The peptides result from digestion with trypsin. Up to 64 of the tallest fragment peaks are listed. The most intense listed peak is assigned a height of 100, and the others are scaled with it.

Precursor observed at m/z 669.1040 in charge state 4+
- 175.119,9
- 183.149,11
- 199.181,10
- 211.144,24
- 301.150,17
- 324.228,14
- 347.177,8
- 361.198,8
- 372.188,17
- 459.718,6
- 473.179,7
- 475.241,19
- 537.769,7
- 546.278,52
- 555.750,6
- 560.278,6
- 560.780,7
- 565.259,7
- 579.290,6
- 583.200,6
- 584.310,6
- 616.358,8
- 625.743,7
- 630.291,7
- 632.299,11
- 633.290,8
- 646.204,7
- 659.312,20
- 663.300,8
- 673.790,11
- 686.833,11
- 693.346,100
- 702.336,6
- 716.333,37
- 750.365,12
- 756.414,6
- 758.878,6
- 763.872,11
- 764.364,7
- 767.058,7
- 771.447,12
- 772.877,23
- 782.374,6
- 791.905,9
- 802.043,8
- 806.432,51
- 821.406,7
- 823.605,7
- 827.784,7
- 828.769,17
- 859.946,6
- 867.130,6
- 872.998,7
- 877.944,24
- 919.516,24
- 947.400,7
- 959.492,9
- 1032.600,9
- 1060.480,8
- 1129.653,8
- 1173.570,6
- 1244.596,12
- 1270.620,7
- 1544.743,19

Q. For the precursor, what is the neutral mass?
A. 2672.387 Da, the result of (m/z minus 1.00728) times 4.

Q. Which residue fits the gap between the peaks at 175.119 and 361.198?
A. That is a gap of 186.079, so it matches tryptophan (W) (residue mass 186.079).

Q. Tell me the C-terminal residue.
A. It is arginine (R).

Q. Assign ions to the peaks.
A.
y(1) 175.119
y(2) 361.198
y(3) 475.241
y(4) 546.278
y(5) 693.346
y(5)++ 347.177
y(6) 806.432
y(7) 919.516
y(8) 1032.600
y(9) 1129.653
b(3) 301.150
b(4) 372.188
b(12)++ 659.312
b(13)++ 716.333
b(14) 1544.743
b(14)++ 772.877
b(15)++ 821.406
b(16)++ 877.944
b(14)-H2O++ 763.872
b(14)-NH3++ 764.364
internal LP-CO 183.149
internal LP 211.144
internal LPL 324.228

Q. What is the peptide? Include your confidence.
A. {"TAQAINDFNRGENLPLIIFANWR": 0.99}

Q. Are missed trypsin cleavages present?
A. 1 left uncut: after R10.

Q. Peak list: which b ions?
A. b3, b4, b12, b13, b14, b15 and b16.